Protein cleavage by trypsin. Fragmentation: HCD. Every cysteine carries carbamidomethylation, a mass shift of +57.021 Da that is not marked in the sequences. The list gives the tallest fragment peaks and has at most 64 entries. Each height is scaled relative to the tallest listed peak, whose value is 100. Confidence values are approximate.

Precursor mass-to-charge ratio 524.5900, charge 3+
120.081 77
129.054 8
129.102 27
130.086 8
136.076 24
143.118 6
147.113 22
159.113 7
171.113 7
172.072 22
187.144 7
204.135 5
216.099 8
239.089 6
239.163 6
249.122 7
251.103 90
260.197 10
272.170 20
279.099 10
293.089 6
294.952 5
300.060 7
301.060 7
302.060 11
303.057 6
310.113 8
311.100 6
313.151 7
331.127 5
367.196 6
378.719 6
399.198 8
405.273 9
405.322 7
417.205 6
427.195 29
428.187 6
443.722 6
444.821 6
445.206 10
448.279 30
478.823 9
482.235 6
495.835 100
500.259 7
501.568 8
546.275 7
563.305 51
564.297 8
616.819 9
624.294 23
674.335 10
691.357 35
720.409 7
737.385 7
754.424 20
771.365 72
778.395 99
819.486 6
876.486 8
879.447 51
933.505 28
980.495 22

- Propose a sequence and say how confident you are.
  NGSSVFTTSQDSTLK (confidence 0.99)

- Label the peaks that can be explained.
  147.113 y1, 260.197 y2, 448.279 y4, 563.305 y5, 691.357 y6, 778.395 y7, 879.447 y8, 980.495 y9, 172.072 b2, 445.206 b5, 129.102 y1-H2O, 130.086 y1-NH3, 546.275 y5-NH3, 674.335 y6-NH3, 482.235 y9-NH3²⁺, 427.195 b5-H2O, 216.099 int SQ, 249.122 int FT, 331.127 int SQD, 120.081 imm(F)

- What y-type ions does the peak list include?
  y1, y2, y4, y5, y6, y7, y8 and y9.

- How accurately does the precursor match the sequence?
  By calculation the m/z is 524.5898, which means an error of +0.4 ppm.

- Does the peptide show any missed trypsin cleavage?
  None were missed.